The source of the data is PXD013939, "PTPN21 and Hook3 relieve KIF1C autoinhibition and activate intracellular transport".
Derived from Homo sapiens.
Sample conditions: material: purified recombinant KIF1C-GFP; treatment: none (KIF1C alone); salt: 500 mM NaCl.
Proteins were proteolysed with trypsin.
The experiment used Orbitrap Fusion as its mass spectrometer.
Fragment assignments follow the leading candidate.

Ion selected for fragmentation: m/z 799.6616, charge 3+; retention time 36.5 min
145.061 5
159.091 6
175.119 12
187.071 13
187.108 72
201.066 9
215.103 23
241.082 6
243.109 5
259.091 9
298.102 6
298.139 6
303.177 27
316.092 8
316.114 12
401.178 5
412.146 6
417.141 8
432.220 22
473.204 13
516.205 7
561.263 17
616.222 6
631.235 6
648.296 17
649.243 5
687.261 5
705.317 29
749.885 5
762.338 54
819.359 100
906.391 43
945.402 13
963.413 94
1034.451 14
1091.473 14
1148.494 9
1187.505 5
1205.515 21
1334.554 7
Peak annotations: 175.119 -> y1 +R | 303.177 -> y3 +GA | 432.220 -> y4 +E | 561.263 -> y5 +E | 648.296 -> y6 +S | 705.317 -> y7 +G | 762.338 -> y8 +G | 819.359 -> y9 +G | 906.391 -> y10 +S | 963.413 -> y11 +G | 1034.451 -> y12 +A | 1091.473 -> y13 +G | 1148.494 -> y14 +G | 1205.515 -> y15 +G | 1334.554 -> y16 +E | 215.103 -> b2 +DV | 649.243 -> b5 +W[Dioxidation]DT | 401.178 -> y9-18(2+) | 945.402 -> y11-18 | 473.204 -> y11-18(2+) | 1187.505 -> y15-18 | 631.235 -> b5-18 | 187.108 -> a2 | 145.061 -> internal-GS | 187.071 -> internal-GE | 241.082 -> internal-EE-18 | 243.109 -> internal-GGGA | 259.091 -> internal-EE | 298.102 -> internal-GEE-18 | 316.114 -> internal-GEE | 159.091 -> W immonium
Candidate: DVW[Dioxidation]DTVGEEEGGGAGSGGGSEEGAR, about even, 45% or another sequence or form, about even, 55%
Neutral mass: 2395.963 Da